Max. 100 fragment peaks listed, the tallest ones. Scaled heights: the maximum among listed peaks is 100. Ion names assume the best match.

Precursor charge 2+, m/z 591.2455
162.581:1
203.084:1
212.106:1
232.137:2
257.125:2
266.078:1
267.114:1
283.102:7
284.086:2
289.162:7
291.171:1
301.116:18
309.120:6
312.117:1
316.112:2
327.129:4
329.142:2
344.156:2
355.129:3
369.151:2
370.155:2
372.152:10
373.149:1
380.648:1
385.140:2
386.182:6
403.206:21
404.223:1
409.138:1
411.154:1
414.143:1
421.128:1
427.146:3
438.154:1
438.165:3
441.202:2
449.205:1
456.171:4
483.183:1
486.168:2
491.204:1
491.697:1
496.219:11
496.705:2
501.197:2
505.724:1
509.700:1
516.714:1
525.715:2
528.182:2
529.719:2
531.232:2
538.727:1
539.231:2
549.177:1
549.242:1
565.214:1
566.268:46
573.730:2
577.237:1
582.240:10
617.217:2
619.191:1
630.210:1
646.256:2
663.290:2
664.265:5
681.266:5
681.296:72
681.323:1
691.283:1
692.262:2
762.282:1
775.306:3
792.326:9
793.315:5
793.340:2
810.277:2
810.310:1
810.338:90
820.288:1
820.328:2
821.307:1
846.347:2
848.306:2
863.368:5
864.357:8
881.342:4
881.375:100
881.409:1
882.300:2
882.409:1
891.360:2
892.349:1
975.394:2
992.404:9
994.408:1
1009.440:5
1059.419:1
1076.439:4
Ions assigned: y3+ (289.162) | y4+ (403.206) | y5+ (566.268) | y6+ (681.296) | y7+ (810.338) | y8+ (881.375) | y9+ (1009.440) | b3+ (301.116) | b4+ (372.152) | b5+ (501.197) | y4-NH3+ (386.182) | y5-NH3+ (549.242) | y6-H2O+ (663.290) | y6-NH3+ (664.265) | y7-H2O+ (792.326) | y7-NH3+ (793.315) | y8-H2O+ (863.368) | y8-NH3+ (864.357) | y9-NH3+ (992.404) | y9-H2O++ (496.219) | y9-NH3++ (496.705) | b3-H2O+ (283.102) | b3-NH3+ (284.086) | b4-NH3+ (355.129) | b5-H2O+ (483.183) | a4+ (344.156) | parent-H2O++ (582.240) | internal GQA (257.125) | internal AED (316.112)
Candidate: DGQAEDYNGGR
Posterior probability: 0.99
Alternatives: none
Modified residues: none | Theoretical neutral mass: 1180.4745 Da | Mass error: +1.7 ppm | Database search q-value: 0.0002 | Order not fixed by the main ion series: D1-G2, G9-R11

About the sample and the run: Origin (species): Adineta vaga. Recorded for this sample: material: whole animal soluble protein extract. Proteins were subjected to digestion with trypsin. For these measurements the instrument was timsTOF Pro.